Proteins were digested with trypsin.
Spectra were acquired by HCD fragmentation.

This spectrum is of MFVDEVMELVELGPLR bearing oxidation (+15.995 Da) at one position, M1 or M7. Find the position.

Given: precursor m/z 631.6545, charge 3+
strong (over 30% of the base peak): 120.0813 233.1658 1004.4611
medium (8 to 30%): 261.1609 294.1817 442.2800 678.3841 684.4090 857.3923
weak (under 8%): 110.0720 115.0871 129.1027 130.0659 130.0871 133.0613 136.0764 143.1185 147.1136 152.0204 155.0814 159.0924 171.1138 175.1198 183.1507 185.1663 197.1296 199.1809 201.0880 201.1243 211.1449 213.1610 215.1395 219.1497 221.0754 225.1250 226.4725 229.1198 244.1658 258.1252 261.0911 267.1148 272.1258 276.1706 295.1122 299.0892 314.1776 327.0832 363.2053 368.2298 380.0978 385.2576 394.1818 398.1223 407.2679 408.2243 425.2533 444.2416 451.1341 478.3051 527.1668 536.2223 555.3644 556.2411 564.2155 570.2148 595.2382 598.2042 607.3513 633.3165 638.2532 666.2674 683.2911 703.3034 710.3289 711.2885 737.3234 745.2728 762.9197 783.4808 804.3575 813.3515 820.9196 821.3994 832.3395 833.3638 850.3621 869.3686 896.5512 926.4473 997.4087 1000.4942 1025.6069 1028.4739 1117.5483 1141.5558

The site turns out to be M1: M[Oxidation]FVDEVMELVELGPLR. M1 accounts for b2 at 295.1122, b5 at 638.2532 and b6 at 737.3234, which M7 cannot do.

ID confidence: 0.99
Peaks accounted for: 120.08 [imm. F] | 175.12 [y1] | 267.11 [a2] | 295.11 [b2] | 368.23 [y3-NH3] | 385.26 [y3] | 394.18 [b3] | 425.25 [y4-NH3] | 442.28 [y4] | 555.36 [y5] | 638.25 [b5] | 684.41 [y6] | 737.32 [b6] | 783.48 [y7] | 997.41 [b8] | 1025.61 [y9]